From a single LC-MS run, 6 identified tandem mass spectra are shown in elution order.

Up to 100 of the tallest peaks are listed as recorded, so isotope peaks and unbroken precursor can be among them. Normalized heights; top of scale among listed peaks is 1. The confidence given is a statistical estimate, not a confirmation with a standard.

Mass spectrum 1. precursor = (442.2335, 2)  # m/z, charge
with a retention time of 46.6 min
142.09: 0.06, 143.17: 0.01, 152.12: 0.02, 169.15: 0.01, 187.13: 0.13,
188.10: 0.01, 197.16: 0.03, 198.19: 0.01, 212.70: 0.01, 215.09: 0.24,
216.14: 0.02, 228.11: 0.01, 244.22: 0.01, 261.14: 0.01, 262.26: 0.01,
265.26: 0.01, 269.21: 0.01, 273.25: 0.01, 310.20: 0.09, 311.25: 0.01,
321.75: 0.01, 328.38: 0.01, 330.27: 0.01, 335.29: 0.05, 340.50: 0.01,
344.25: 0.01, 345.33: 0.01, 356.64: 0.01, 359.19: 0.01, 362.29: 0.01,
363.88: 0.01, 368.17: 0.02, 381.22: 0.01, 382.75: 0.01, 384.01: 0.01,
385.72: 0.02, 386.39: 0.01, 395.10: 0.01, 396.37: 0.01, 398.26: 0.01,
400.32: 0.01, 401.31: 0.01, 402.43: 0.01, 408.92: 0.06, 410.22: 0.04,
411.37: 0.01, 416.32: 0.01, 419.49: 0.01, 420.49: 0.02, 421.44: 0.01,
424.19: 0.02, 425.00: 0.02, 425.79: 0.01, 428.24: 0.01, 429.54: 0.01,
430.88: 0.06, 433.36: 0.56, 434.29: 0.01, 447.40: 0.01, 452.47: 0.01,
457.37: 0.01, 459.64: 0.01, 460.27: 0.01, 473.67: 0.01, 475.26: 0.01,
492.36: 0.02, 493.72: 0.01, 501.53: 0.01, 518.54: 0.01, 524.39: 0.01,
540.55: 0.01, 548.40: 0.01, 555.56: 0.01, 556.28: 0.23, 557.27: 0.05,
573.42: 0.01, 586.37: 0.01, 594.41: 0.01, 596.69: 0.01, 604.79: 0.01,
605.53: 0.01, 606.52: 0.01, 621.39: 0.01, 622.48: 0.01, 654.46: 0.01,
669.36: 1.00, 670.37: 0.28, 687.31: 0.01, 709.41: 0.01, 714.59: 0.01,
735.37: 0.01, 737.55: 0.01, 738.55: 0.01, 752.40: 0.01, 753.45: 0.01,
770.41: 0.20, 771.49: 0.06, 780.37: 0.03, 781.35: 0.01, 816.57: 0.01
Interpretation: ITLFM[Oxidation]DK (confidence 99%)
PTMs: oxidation on M5 | Formula: C40H66N8O12S | Precursor mass error: +0.4 ppm | Explained intensity: 78%
Matched peaks: 187.13 a2, 197.16 b2-H2O, 215.09 b2, 310.20 b3-H2O, 335.29 y5²⁺, 433.36 parent-H2O²⁺, 556.28 y4, 557.27 y4 13C, 669.36 y5, 670.37 y5 13C, 770.41 y6, 771.49 y6 13C

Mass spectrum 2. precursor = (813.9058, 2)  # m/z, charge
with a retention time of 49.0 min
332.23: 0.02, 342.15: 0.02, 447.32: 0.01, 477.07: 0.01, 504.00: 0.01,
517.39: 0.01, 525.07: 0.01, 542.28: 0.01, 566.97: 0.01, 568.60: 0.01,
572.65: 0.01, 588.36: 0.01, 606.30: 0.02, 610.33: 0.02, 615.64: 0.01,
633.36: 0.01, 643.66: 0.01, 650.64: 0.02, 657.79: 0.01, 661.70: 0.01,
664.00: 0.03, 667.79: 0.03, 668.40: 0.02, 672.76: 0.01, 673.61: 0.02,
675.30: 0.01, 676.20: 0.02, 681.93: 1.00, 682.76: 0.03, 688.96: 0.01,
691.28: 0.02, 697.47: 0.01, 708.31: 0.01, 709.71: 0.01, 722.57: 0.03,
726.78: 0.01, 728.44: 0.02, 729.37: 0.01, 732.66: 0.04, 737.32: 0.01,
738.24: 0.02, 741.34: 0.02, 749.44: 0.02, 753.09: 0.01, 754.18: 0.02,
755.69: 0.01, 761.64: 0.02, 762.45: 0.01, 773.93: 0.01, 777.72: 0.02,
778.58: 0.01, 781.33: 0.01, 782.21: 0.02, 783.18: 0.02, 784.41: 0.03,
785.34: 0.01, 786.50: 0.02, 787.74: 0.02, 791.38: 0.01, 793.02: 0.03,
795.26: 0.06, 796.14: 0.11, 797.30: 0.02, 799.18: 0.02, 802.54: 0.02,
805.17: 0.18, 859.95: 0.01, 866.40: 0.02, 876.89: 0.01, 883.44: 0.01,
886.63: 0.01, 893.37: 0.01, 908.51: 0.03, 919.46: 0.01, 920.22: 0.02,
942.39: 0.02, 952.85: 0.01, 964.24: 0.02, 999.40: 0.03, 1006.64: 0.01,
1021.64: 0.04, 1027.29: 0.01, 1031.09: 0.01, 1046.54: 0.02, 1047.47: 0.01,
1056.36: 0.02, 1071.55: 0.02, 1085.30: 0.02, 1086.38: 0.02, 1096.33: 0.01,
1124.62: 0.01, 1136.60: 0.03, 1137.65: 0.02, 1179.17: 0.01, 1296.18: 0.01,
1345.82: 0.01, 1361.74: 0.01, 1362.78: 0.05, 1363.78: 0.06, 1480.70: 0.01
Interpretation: YTPEDLNLAYDGKK (confidence 99%)
PTMs: none | Formula: C73H111N17O25 | Precursor mass error: +2.1 ppm | Explained intensity: 46%
Matched peaks: 610.33 y5, 681.93 y12²⁺, 805.17 parent-H2O²⁺, 908.51 y8, 999.40 b9-H2O, 1021.64 y9, 1136.60 y10, 1137.65 y10 13C, 1362.78 y12

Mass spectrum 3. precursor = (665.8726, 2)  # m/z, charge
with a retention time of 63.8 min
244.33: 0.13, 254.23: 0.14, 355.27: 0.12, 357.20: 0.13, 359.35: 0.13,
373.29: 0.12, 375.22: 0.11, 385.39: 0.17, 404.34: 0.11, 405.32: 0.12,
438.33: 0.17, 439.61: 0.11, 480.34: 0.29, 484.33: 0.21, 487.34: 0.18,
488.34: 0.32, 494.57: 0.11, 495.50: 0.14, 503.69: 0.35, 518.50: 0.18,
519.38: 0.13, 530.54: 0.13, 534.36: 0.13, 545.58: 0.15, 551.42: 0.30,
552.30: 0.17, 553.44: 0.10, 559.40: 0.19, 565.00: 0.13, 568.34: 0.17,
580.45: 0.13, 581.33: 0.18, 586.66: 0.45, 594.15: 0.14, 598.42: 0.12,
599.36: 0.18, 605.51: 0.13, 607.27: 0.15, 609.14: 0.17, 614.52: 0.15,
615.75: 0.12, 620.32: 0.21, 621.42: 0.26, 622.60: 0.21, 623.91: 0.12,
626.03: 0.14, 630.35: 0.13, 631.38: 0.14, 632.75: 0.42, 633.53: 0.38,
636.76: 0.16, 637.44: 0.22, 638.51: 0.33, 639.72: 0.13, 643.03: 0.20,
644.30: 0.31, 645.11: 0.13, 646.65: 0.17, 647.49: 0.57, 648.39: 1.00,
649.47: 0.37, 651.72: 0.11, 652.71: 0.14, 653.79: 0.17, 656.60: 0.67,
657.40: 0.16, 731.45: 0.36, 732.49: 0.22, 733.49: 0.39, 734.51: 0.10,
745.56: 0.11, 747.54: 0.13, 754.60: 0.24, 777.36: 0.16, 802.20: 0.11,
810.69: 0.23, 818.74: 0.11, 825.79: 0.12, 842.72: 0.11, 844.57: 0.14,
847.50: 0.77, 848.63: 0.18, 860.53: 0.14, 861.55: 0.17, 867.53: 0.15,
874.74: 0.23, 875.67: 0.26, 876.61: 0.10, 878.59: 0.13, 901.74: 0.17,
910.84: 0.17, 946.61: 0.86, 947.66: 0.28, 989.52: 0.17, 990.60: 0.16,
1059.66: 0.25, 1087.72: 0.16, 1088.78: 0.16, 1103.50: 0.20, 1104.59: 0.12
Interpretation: ASLIVNFVNEPK (confidence 99%)
PTMs: none | Formula: C61H99N15O18 | Precursor mass error: +1.0 ppm | Explained intensity: 22%
Matched peaks: 244.33 y2 or a3, 254.23 b3-H2O, 355.27 y3-H2O, 373.29 y3, 385.39 b4, 484.33 b5, 487.34 y4, 530.54 y9²⁺, 580.45 b6-H2O, 598.42 b6, 733.49 y6, 734.51 y6 13C, 745.56 b7, 844.57 b8, 847.50 y7, 848.63 y7 13C, 946.61 y8, 947.66 y8 13C, 1059.66 y9, 1087.72 b10

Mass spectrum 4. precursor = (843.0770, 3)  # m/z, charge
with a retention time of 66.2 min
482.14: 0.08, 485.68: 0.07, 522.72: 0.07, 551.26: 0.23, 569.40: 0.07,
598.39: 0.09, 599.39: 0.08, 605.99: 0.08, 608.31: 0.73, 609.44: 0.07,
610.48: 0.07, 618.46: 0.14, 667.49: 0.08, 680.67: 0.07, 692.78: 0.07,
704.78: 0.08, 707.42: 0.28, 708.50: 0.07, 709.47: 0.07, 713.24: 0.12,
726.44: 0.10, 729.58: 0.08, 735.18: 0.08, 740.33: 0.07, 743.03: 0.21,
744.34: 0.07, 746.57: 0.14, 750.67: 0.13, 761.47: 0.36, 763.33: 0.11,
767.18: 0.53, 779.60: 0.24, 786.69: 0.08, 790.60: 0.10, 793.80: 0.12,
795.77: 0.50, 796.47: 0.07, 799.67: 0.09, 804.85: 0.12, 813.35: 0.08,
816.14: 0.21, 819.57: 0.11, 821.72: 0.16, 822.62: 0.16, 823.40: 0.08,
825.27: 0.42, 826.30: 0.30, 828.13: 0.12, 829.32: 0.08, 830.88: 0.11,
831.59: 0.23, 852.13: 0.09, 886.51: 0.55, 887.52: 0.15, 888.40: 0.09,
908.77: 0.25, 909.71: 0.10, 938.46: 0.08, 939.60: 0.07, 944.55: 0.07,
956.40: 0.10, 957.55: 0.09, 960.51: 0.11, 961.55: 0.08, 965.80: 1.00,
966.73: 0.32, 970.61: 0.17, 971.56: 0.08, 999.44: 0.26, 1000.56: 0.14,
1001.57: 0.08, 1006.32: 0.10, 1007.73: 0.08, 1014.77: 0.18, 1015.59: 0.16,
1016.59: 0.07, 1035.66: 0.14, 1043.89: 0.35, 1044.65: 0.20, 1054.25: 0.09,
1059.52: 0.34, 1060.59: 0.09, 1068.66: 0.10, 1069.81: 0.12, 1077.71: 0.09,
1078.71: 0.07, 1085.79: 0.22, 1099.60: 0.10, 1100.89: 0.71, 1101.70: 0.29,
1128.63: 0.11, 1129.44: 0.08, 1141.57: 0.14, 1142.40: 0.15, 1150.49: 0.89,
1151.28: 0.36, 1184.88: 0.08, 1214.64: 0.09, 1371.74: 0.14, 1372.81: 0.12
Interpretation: VEVNGVNLITNKFEGM[Oxidation]DM[Oxidation]DTLR (confidence 99%)
PTMs: oxidation on M16 and oxidation on M18 | Formula: C106H175N29O38S2 | Precursor mass error: -0.1 ppm | Explained intensity: 31% | Protein's organism: Clostridioides difficile
Matched peaks: 485.68 y8²⁺, 598.39 b6, 767.18 y20³⁺, 779.60 b14²⁺, 795.77 y13²⁺, 825.27 b8, 852.13 y14²⁺, 908.77 y15²⁺, 938.46 b9, 965.80 y16²⁺, 1043.89 y18²⁺, 1099.60 y9, 1100.89 y19²⁺, 1150.49 y20²⁺, 1214.64 y21²⁺

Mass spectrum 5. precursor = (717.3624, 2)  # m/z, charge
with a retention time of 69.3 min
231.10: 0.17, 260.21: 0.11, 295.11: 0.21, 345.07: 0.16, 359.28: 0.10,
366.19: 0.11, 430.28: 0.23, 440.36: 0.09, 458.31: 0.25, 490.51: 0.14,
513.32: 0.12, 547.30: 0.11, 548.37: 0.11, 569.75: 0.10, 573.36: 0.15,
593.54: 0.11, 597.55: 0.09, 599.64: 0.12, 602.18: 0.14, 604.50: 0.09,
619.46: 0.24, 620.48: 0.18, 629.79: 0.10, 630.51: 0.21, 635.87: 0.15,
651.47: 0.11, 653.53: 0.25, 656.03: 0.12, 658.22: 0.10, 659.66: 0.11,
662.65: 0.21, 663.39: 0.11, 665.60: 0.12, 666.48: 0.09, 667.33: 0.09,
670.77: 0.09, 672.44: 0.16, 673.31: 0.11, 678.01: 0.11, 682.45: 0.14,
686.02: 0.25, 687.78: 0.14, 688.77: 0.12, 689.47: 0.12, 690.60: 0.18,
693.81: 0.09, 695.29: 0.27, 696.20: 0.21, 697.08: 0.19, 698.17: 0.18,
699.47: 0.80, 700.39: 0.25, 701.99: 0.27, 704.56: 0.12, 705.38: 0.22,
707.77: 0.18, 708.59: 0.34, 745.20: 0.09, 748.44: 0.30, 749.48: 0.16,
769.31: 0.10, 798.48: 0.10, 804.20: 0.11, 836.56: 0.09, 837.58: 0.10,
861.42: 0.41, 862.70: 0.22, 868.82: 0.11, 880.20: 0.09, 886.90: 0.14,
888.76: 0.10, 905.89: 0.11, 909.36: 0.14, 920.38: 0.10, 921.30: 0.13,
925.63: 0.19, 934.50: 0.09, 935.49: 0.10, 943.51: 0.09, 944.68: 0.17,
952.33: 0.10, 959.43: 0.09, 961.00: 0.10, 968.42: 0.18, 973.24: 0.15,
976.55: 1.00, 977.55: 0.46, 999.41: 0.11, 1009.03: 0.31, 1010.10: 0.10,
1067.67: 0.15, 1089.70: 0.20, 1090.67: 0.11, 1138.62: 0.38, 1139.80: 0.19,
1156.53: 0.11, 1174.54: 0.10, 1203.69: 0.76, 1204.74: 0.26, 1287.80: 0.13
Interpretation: TENLDLEEMVLK (confidence 99%)
PTMs: none | Formula: C61H104N14O23S | Precursor mass error: -1.2 ppm | Explained intensity: 33%
Matched peaks: 231.10 b2, 260.21 y2, 345.07 b3, 359.28 y3, 430.28 a4, 440.36 b4-H2O, 458.31 b4, 490.51 y4, 573.36 b5, 619.46 y5, 708.59 parent-H2O²⁺, 748.44 y6, 749.48 y6 13C, 861.42 y7, 976.55 y8, 977.55 y8 13C, 1089.70 y9, 1090.67 y9 13C, 1156.53 b10-H2O, 1174.54 b10, 1203.69 y10, 1204.74 y10 13C

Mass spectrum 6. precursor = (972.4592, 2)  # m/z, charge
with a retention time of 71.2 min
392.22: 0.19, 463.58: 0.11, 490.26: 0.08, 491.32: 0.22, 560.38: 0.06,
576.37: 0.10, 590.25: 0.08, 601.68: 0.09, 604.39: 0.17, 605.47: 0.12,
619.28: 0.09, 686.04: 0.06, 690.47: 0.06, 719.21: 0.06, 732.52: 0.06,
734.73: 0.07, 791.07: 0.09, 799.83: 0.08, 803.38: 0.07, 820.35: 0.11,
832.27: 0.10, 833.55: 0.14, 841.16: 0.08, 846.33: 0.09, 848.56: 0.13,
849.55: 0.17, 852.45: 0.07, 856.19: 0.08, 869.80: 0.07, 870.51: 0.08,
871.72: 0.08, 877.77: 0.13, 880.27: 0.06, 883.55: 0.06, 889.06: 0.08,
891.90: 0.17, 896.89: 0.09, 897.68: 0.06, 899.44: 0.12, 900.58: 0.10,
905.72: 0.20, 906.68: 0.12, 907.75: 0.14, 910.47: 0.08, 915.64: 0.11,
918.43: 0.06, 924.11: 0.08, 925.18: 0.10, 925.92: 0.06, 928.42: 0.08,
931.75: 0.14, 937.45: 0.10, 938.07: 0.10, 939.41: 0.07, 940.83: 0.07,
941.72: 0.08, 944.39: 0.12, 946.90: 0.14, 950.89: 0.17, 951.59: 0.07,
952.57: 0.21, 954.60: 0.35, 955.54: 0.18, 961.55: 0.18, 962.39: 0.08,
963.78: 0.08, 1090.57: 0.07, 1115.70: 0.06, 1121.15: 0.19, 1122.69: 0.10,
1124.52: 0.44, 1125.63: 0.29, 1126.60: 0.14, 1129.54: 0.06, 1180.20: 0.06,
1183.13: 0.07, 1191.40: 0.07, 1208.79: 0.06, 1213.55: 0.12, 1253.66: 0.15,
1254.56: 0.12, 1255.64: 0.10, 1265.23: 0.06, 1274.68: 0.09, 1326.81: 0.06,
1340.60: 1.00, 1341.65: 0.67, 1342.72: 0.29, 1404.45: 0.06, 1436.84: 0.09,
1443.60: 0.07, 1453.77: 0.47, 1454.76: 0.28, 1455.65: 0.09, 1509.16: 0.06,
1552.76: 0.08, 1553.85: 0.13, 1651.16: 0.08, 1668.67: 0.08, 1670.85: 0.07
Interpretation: YDLVISEYDNIEDVEK (confidence 99%)
PTMs: none | Formula: C86H130N18O33 | Precursor mass error: -0.5 ppm | Explained intensity: 37%
Matched peaks: 392.22 b3, 490.26 y4, 491.32 b4, 576.37 a5, 604.39 b5, 619.28 y5, 732.52 y6, 820.35 b7, 833.55 y14²⁺, 961.55 y8, 962.39 y8 13C, 963.78 parent-H2O²⁺, 1124.52 y9, 1125.63 y9 13C, 1253.66 y10, 1254.56 y10 13C, 1340.60 y11, 1341.65 y11 13C, 1453.77 y12, 1552.76 y13

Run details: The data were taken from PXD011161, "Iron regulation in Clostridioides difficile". The sample originates from Clostridioides difficile 050-P50-2011. Conditions of this sample: material: cells (cytoplasmic proteome); genotype: wild type; treatment: high iron; dose: 15 µM iron; time: exponential growth phase; medium: Clostridium difficile minimal medium (CDMM). Protease used: trypsin. Peptides were fragmented with CID and the spectra were recorded on LTQ Orbitrap Elite. Fragments were measured at unit resolution, so match them within 0.5 m/z.